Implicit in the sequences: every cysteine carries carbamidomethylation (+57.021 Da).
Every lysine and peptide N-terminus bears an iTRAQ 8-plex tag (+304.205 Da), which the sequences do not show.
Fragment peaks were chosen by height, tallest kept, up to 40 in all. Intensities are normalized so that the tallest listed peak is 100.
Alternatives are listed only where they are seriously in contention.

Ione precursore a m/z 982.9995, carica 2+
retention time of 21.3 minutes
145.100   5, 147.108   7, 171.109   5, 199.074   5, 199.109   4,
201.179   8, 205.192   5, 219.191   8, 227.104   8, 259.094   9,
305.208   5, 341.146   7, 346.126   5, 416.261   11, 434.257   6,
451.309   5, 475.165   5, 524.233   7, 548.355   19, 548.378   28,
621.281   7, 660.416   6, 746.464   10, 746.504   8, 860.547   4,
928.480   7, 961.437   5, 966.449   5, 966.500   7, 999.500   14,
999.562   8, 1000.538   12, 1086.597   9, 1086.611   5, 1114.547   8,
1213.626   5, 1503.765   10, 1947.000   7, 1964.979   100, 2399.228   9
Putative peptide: SSWSVDAPVSGGDIGAR
How sure: fairly confident, 90%
PTMs: only the fixed ones | Chemical formula: C77[13C]7H133N24[15N]O29 | Precursor error: -3.1 ppm | Explained intensity: 9% | Bonds covered: 5 of 16 | Residues the ladder does not order: S1-S4, P8-D13, I14-R17
Peaks accounted for:
145.100   5 n/a, 147.108   7 n/a, 171.109   5 n/a, 199.074   5 n/a, 199.109   4 n/a,
201.179   8 n/a, 205.192   5 n/a, 219.191   8 n/a, 227.104   8 n/a, 259.094   9 n/a,
305.208   5 n/a, 341.146   7 n/a, 346.126   5 n/a, 416.261   11 y4, 434.257   6 n/a,
451.309   5 n/a, 475.165   5 n/a, 524.233   7 n/a, 548.355   19 n/a, 548.378   28 n/a,
621.281   7 n/a, 660.416   6 n/a, 746.464   10 n/a, 746.504   8 n/a, 860.547   4 n/a,
928.480   7 y10, 961.437   5 n/a, 966.449   5 n/a, 966.500   7 b6, 999.500   14 n/a,
999.562   8 n/a, 1000.538   12 n/a, 1086.597   9 n/a, 1086.611   5 n/a, 1114.547   8 y12,
1213.626   5 y13, 1503.765   10 n/a, 1947.000   7 n/a, 1964.979   100 n/a, 2399.228   9 n/a

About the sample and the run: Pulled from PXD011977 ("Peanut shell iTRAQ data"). Organism(s): Arachis hypogaea. Sample details: run type: fraction series; material: shell; extract: high-pH reversed-phase peptide fraction; itraq channels: mixed treatment conditions. Digest: trypsin. Instrument: TripleTOF 5600.